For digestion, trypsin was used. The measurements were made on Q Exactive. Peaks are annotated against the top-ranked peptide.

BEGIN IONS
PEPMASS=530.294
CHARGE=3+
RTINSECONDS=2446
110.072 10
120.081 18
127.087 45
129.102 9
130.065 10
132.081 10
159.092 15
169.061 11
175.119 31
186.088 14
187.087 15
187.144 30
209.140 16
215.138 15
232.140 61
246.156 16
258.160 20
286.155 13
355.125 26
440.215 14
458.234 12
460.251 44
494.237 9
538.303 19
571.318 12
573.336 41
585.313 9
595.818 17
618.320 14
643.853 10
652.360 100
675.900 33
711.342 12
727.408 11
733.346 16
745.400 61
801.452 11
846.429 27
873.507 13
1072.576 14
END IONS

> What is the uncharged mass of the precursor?
Using (m/z − 1.00728) × 3, the mass is 1587.860 Da.

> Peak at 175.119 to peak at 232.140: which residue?
Peak-to-peak difference 57.021; matches glycine (G), residue mass 57.021.

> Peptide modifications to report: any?
No modification to report.

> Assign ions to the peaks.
{"F immonium": 120.08, "W immonium": 159.09, "y1": 175.12, "y2": 232.14, "a2": 258.16, "b2": 286.16, "y8(2+)": 460.25, "y4": 494.24, "y9(2+)": 538.30, "y10(2+)": 595.82, "y11-NH3(2+)": 643.85, "y11(2+)": 652.36, "y12(2+)": 745.40}

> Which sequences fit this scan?
VWLDRLPSKFDGR - secure

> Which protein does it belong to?
Amidohydrolase-related domain-containing protein (FRAAL3131, Q0RL30), residues 6 to 18.

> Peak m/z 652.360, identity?
It is y11(2+) at m/z 652.360: the last 11 residues (LDRLPSKFDGR), charge 2+.

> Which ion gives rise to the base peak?
The peak at m/z 652.360 comes from y11(2+), that is, the last 11 residues (LDRLPSKFDGR), charge 2+.